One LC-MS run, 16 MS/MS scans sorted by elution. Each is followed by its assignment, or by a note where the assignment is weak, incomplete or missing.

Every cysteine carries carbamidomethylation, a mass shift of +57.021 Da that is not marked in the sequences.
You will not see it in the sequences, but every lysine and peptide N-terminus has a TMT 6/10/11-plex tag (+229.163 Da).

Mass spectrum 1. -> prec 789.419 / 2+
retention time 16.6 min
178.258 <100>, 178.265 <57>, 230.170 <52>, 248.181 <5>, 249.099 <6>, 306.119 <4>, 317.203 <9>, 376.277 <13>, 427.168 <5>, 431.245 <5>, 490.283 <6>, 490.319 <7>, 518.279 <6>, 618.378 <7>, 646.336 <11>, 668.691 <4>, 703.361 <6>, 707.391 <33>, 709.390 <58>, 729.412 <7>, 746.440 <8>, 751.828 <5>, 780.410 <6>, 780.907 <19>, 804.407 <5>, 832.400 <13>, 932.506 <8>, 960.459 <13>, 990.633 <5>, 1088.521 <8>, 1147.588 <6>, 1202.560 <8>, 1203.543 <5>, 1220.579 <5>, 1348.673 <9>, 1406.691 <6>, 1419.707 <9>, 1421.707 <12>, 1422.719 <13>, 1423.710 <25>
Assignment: SNSQGEQQNK [near certain, 99%]
Monoisotopic mass: 1576.8211 Da
Peak annotations: 230.170: tag ion | 780.907: precursor-NH3++ | 376.277: y1+ | 832.400: b6+ | 960.459: b7+ | 646.336: b4+ | 317.203: b1+ | 932.506: y6+ | 746.440: y4+ | 1202.560: b9+ | 1088.521: b8+ | 490.319: y2+ | 618.378: y3+ | 729.412: y4-NH3+ | 703.361: b5+ | 1147.588: y8+ | 518.279: b3+ | 490.283: a3+ | 780.410: precursor-H2O++ | 804.407: a6+ | 431.245: b2+

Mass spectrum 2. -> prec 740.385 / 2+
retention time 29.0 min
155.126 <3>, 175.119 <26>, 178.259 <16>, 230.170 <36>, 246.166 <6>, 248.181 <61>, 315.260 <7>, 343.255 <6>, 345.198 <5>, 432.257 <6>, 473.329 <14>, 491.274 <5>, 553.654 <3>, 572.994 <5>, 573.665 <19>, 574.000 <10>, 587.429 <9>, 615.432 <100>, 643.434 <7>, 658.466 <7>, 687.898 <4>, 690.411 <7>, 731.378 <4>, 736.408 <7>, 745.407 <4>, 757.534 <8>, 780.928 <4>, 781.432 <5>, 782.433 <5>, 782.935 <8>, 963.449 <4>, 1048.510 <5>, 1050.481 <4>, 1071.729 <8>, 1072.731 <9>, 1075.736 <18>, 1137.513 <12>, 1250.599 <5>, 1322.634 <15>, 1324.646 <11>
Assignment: LSSGGGGSSETVGR [very likely, 90%]
Monoisotopic mass: 1478.7528 Da
Peak annotations: 230.170: tag ion | 175.119: y1+ | 1137.513: y13+ | 315.260: a1+ | 343.255: b1+ | 432.257: y4+ | 1048.510: b10+ | 731.378: precursor-H2O++ | 963.449: y11+ | 745.407: b7+ | 1050.481: y12+

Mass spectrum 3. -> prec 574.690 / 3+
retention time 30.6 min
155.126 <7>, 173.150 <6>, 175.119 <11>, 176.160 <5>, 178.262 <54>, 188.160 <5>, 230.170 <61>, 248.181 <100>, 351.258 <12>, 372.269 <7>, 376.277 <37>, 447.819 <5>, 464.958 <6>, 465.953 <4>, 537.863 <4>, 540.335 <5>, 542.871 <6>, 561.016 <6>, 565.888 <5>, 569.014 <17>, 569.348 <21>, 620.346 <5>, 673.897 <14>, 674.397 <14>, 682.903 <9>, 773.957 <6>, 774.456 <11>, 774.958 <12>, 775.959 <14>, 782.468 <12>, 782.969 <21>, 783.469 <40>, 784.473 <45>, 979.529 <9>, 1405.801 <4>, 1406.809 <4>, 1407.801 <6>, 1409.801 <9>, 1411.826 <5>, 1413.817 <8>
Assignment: KRPVYEDK [very likely, 85%]
Monoisotopic mass: 1721.0444 Da
Protein match: Eukaryotic translation initiation factor 5B (Eif5b, A0A8C2LV21)
Location: 440-447
Peak annotations: 230.170: tag ion | 376.277: y1+ | 569.348: precursor-NH3+++ iso1 | 569.014: precursor-NH3+++ | 674.397: b7++ iso1 | 673.897: b7++ | 979.529: y6+ | 372.269: b2++ | 620.346: y3+

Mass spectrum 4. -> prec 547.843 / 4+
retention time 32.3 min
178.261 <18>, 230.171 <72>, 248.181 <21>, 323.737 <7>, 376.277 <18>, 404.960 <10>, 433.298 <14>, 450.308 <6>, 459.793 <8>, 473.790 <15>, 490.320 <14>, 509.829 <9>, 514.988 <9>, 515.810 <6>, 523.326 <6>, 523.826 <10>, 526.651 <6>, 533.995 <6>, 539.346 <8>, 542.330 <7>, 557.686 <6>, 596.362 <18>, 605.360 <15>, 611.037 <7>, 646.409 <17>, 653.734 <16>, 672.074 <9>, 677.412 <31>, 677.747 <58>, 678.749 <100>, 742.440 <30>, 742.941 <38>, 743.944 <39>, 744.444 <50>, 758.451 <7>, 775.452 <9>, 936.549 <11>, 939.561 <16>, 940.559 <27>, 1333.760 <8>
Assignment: SKGPVKEEGVNK [very likely, 90%]
Monoisotopic mass: 2187.3398 Da
Peak annotations: 230.171: tag ion | 376.277: y1+ | 646.409: y4+ | 490.320: y2+ | 775.452: y5+ | 514.988: b8+++ | 533.995: b9+++

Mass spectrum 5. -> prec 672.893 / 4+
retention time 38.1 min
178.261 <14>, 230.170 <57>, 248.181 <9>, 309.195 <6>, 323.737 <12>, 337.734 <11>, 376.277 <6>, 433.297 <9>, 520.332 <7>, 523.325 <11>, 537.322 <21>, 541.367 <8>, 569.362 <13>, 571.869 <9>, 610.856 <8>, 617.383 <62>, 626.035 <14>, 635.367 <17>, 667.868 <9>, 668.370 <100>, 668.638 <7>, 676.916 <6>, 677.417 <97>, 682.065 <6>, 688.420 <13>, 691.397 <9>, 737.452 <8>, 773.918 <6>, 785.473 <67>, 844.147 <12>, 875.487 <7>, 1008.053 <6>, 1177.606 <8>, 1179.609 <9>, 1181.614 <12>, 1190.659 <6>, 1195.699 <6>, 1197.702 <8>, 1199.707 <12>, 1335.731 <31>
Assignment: SKPSSQFDPNKPAPSGK [near certain, 99%]
Monoisotopic mass: 2687.5418 Da
Peak annotations: 668.370: b8++ | 677.417: y9++ | 785.473: y6+ | 617.383: y4+ | 230.170: tag ion | 1335.731: b8+ | 537.322: b6++ | 635.367: b11+++ | 569.362: int. PNK | 688.420: y5+ | 337.734: b2++ | 691.397: b13+++ | 433.297: y2+ | 571.869: y7++ | 737.452: int. PNKPA | 610.856: b7++ | 520.332: y3+ | 668.638: precursor-NH3++++ | 376.277: y1+ | 1008.053: y15++ | 309.195: y4++ | 773.918: b10++

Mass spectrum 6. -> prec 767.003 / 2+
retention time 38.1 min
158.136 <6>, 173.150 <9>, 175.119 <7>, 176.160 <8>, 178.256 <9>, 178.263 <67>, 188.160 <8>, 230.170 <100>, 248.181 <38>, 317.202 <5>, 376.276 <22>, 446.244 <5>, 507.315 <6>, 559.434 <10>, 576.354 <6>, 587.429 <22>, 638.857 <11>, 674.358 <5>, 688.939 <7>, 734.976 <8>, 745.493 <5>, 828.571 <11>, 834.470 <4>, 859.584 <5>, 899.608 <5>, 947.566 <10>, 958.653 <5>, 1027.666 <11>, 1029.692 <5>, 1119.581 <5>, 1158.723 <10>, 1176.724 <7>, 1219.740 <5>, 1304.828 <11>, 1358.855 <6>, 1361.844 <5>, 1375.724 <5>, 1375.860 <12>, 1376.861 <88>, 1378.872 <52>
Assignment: KGTIVAEK [very likely, 90%]
Monoisotopic mass: 1531.9906 Da
Protein match: Coronin (LOC113834559, A0A061IEP7)
Location: 207-214
Peak annotations: 230.170: tag ion | 376.276: y1+ | 587.429: b1+ | 559.434: a1+ | 576.354: y3+ | 745.493: b3+
Likely co-fragmented peptide: KLQAQMK, 2+, precursor 767.49. Ions: 507.315: y2+ | 828.571: b3+ | 834.470: y5+ | 899.608: b4+ | 1027.666: b5+

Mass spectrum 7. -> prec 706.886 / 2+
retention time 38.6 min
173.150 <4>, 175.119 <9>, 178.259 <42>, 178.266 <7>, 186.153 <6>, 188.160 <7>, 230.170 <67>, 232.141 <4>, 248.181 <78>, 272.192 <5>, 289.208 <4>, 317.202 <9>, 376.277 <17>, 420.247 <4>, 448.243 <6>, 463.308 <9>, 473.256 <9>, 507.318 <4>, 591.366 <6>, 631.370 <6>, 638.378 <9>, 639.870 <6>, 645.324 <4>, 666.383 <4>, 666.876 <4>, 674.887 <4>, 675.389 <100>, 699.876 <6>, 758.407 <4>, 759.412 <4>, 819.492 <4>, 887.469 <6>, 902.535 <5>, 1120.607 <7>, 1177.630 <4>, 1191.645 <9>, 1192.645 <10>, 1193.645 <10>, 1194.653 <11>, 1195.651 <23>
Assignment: SMM[+15.9949]NLQSK [very likely, 90%]
Monoisotopic mass: 1411.7569 Da
Peak annotations: 230.170: tag ion | 376.277: y1+ | 463.308: y2+ | 317.202: b1+ | 591.366: y3+ | 448.243: b2+ | 289.208: a1+ | 420.247: a2+ | 645.324: b4-CH4SO+ | 674.887: precursor-CH4SO++ | 758.407: b5-CH4SO+

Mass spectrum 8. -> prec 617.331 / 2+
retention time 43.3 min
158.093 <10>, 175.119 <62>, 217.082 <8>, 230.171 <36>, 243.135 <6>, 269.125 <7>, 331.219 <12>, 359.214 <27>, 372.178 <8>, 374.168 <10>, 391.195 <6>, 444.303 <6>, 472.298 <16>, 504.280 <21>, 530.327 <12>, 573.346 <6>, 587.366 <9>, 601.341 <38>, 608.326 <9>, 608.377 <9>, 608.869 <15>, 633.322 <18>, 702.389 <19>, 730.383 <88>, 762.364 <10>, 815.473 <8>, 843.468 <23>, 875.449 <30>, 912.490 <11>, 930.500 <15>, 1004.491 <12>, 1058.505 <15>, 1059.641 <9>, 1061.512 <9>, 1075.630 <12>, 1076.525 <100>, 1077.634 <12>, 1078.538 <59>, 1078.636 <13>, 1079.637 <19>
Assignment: ELEELSER [toss-up, 50%] / ELEEISER [toss-up, 50%]
Peak annotations, taking the likeliest candidate: 730.383: b4+ | 175.119: y1+ | 601.341: b3+ | 230.171: tag ion | 875.449: y7+ | 359.214: b1+ | 843.468: b5+ | 504.280: y4+ | 702.389: a4+ | 633.322: y5+ | 472.298: b2+ | 930.500: b6+ | 331.219: a1+ | 912.490: b6-H2O+ | 374.168: y3-NH3+ | 762.364: y6+ | 158.093: y1-NH3+ | 608.326: precursor-H2O++ | 815.473: a5+ | 217.082: int. SE | 372.178: int. LEE | 444.303: a2+ | 573.346: a3+ | 243.135: int. LE | 391.195: y3+

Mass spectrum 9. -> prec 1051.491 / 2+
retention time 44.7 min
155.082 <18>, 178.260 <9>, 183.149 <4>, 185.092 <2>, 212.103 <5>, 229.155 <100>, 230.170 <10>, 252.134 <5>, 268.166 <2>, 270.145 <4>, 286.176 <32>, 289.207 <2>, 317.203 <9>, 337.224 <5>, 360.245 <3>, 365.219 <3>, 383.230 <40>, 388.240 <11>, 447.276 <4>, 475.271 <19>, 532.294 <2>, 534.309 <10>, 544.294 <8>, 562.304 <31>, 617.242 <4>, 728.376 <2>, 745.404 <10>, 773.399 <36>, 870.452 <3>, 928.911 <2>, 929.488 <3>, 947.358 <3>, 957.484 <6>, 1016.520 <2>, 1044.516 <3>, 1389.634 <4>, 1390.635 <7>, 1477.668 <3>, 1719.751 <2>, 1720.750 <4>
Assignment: SASSPNPSSTEDSAGDPGPL [near certain, 99%]
Monoisotopic mass: 2100.9650 Da
Peak annotations: 229.155: y2+ | 383.230: y4+ | 773.399: b6+ | 286.176: y3+ | 562.304: b4+ | 475.271: b3+ | 155.082: int. PG | 388.240: b2+ | 745.404: a6+ | 534.309: a4+ | 230.170: tag ion | 317.203: b1+ | 544.294: b4-H2O+ | 957.484: b8+ | 212.103: int. PN | 252.134: int. PGP | 447.276: a3+ | 617.242: int. PSSTED | 1389.634: b12+ | 360.245: a2+ | 1044.516: b9+ | 870.452: b7+ | 929.488: a8+ | 365.219: y4-H2O+ | 1016.520: a9+ | 185.092: int. SP | 268.166: y3-H2O+ | 289.207: a1+ | 1719.751: b16+

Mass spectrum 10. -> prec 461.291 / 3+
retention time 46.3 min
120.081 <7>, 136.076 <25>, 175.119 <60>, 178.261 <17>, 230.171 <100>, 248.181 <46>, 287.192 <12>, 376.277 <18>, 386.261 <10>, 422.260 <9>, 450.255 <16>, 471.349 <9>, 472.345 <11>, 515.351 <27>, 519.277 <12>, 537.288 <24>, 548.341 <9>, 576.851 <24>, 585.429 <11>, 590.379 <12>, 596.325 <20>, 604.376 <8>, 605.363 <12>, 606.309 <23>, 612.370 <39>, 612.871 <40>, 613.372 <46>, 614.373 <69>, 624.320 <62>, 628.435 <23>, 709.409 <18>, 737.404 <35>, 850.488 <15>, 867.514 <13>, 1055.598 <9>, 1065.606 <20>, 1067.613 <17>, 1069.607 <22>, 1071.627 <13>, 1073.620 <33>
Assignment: GYSSLLKR [near certain, 99%]
Monoisotopic mass: 1380.8495 Da
Protein match: Probable ATP-dependent RNA helicase DDX5 (Ddx5, G3HCT4)
Location: 517-524
Peak annotations: 230.171: tag ion | 624.320: b4+ | 175.119: y1+ | 737.404: b5+ | 515.351: y2-NH3+ | 136.076: imm Y | 537.288: b3+ | 628.435: y3-NH3+ | 606.309: b4-H2O+ | 596.325: a4+ | 709.409: a5+ | 450.255: b2+ | 850.488: b6+ | 287.192: b1+ | 519.277: b3-H2O+ | 422.260: a2+ | 548.341: y7++ | 604.376: b7++

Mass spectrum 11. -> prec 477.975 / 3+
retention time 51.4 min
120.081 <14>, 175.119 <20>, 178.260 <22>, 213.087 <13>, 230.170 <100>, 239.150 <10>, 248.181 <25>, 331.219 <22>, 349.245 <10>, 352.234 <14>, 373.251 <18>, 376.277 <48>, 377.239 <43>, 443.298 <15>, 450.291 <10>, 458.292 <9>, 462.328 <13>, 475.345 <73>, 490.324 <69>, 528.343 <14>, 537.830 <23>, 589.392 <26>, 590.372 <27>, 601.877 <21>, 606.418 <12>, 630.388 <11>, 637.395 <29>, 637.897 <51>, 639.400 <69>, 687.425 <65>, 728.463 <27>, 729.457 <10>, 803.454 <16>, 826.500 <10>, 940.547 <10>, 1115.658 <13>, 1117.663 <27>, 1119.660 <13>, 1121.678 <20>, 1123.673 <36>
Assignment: FIVRPDVK [near certain, 99%]
Monoisotopic mass: 1430.9015 Da
Peak annotations: 230.170: tag ion | 475.345: y2+ | 490.324: b2+ | 687.425: y4+ | 376.277: y1+ | 377.239: b1+ | 728.463: b4-NH3+ | 590.372: y3+ | 589.392: b3+ | 373.251: b4++ | 120.081: imm F | 528.343: y7++ | 462.328: a2+ | 213.087: int. PD | 940.547: b6-NH3+ | 349.245: a1+ | 826.500: y5-NH3+

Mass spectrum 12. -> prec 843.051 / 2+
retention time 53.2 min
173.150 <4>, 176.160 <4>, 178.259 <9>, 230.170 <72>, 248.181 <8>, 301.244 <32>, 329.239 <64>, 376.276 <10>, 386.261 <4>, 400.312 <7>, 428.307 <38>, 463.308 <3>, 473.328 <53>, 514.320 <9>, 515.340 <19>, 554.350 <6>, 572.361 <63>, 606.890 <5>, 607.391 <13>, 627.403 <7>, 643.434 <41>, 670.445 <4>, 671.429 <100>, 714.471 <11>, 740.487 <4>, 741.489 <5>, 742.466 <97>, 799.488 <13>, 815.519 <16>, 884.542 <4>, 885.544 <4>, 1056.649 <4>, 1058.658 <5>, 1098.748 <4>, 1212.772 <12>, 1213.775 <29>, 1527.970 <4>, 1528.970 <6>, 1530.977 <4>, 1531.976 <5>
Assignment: VGQLLKDPK [near certain, 99%]
Monoisotopic mass: 1684.0856 Da
Peak annotations: 230.170: tag ion | 329.239: b1+ | 473.328: y2+ | 301.244: a1+ | 1212.772: b7+ | 376.276: y1+ | 514.320: b3+ | 627.403: b4+ | 606.890: b7++ | 740.487: b5+ | 386.261: b2+

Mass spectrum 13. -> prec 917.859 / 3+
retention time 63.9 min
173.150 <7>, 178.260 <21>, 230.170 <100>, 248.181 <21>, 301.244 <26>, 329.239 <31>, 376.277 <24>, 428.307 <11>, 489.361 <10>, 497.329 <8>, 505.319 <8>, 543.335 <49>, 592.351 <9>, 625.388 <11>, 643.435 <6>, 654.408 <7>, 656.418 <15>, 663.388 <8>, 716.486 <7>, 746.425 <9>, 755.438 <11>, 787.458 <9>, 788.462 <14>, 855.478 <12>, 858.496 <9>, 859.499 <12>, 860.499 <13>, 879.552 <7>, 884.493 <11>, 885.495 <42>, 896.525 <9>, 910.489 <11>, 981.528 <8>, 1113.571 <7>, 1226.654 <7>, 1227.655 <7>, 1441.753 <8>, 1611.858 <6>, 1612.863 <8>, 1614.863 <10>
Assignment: M[+15.9949]LAQPLKDSDAEVYNIIK [toss-up, 60%]
Peak annotations: 230.170: tag ion | 376.277: y1+ | 625.388: b4-CH4SO+ | 489.361: y2+ | 896.525: precursor-CH4SO+++ | 497.329: b3-CH4SO+ | 716.486: y4+ | 879.552: y5+

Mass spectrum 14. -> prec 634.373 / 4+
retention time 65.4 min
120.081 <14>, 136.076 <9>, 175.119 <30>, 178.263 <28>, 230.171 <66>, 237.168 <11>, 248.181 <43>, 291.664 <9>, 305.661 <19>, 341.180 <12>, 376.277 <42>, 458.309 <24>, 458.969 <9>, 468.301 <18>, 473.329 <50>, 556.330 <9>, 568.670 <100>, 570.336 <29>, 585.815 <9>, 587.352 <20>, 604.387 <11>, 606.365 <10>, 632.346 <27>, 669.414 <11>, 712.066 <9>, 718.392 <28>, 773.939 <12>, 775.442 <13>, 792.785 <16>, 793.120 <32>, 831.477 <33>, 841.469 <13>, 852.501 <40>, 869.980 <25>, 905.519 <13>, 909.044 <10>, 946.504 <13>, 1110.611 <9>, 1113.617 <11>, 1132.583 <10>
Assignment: KVTKEEWDIMEGLIR [near certain, 99%]
Monoisotopic mass: 2533.4547 Da
Peak annotations: 568.670: b8+++ | 230.171: tag ion | 852.501: b8++ | 831.477: y7+ | 175.119: y1+ | 718.392: y6+ | 458.309: y4+ | 587.352: y5+ | 468.301: b6+++ | 946.504: y8+ | 606.365: b9+++ | 1132.583: y9+ | 909.044: b9++ | 712.066: b12+++

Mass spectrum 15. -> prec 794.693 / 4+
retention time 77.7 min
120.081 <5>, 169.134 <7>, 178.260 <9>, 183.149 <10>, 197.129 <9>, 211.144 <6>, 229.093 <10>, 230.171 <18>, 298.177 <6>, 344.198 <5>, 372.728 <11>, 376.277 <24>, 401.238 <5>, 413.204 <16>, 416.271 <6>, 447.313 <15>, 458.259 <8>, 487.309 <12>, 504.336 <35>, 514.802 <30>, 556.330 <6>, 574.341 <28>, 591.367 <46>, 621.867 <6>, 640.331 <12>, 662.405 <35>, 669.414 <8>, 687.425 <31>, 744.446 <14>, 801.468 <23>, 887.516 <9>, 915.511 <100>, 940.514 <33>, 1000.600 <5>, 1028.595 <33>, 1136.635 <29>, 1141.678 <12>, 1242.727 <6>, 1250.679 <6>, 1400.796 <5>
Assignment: SVASIGGNIITASPISDLNPVFMASGAK [near certain, 99%]
Monoisotopic mass: 3174.7364 Da
Peak annotations: 915.511: b8+ | 591.367: y4+ | 662.405: y5+ | 504.336: y3+ | 1028.595: b9+ | 940.514: y7+ | 687.425: b5+ | 1136.635: y9+ | 574.341: b4+ | 376.277: y1+ | 801.468: b7+ | 230.171: tag ion | 413.204: int. PISD | 447.313: y2+ | 744.446: b6+ | 640.331: int. PISDLN | 1141.678: b10+ | 487.309: b3+ | 229.093: int. GGN | 183.149: int. PI-CO | 887.516: a8+ | 197.129: int. PV | 669.414: b5-H2O+ | 169.134: int. PV-CO | 298.177: int. SPI | 556.330: b4-H2O+ | 1250.679: y10+ | 416.271: b2+ | 1242.727: b11+ | 211.144: int. PI | 120.081: imm F | 1400.796: b13+ | 344.198: int. PVF | 1000.600: a9+

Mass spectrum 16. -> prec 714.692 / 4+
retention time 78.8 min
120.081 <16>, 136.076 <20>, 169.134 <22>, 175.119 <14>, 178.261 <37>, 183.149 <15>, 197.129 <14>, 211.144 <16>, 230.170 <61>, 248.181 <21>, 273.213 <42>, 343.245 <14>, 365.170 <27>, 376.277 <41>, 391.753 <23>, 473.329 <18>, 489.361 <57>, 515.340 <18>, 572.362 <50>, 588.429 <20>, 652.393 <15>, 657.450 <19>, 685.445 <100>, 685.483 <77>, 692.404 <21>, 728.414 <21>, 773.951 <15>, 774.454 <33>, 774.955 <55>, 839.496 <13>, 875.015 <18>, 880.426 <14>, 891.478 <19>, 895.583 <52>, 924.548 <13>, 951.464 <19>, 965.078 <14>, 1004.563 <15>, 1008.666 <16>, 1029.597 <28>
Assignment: TLAGLPLLVAYKDDEIPVLK [near certain, 99%]
Monoisotopic mass: 2854.7392 Da
Peak annotations: 685.445: b5+ | 685.483: y4+ | 230.170: tag ion | 489.361: y2+ | 895.583: b7+ | 572.362: b4+ | 376.277: y1+ | 1029.597: b15++ | 169.134: int. PV-CO | 136.076: imm Y | 588.429: y3+ | 657.450: a5+ | 515.340: b3+ | 875.015: y11++ | 211.144: int. LP | 1008.666: b8+ | 183.149: int. LP-CO | 965.078: b14++ | 343.245: y4++ | 197.129: int. PV | 924.548: y12++ | 839.496: y10++

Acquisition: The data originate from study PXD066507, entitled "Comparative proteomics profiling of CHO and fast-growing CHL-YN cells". The specimen is from Cricetulus griseus. The study compares the proteomes of antibody-producing Chinese hamster lung (CHL-YN) cells, antibody-producing CHO-K1 cells and Chinese hamster lung tissue. The aim is to find which features of the fast-growing CHL-YN host come from the tissue and which are unique to the cell line. Biological triplicates of each group were TMT10plex-labelled, pooled and fractionated into 24 fractions, so each run holds all groups. Recorded for this sample: tmt channels: CHO-K1-IgG cells, CHL-YN-IgG cells, lung tissue (triplicates); fraction: 24. Proteins were subjected to digestion with trypsin. Data were collected with HCD fragmentation on Orbitrap Fusion Lumos.